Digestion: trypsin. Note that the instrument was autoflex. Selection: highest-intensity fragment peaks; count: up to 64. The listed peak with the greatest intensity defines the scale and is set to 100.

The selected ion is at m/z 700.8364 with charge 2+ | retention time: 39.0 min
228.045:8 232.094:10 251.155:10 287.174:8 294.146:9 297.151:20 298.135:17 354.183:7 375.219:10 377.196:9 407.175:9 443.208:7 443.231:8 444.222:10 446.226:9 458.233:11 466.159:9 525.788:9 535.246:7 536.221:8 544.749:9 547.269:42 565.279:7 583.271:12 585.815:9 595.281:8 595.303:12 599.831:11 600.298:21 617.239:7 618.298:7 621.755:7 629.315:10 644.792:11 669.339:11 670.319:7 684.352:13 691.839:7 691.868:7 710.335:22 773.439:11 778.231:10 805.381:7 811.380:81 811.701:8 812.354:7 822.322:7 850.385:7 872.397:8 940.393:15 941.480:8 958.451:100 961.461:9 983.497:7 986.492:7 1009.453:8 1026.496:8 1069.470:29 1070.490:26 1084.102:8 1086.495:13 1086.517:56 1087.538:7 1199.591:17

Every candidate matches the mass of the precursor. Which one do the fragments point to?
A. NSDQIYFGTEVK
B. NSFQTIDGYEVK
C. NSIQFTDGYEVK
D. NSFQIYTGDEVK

Candidate C, NSIQFTDGYEVK.

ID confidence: confident
Annotation: 287.17 a3+ | 297.15 b3-H2O+ | 298.14 b3-NH3+ | 375.22 y3+ | 443.23 b4+ | 535.25 y9-NH3++ | 595.30 y5+ | 600.30 y10++ | 691.84 precursor-H2O++ | 710.34 y6+ | 811.38 y7+ | 958.45 y8+ | 1069.47 y9-NH3+ | 1086.52 y9+ | 1199.59 y10+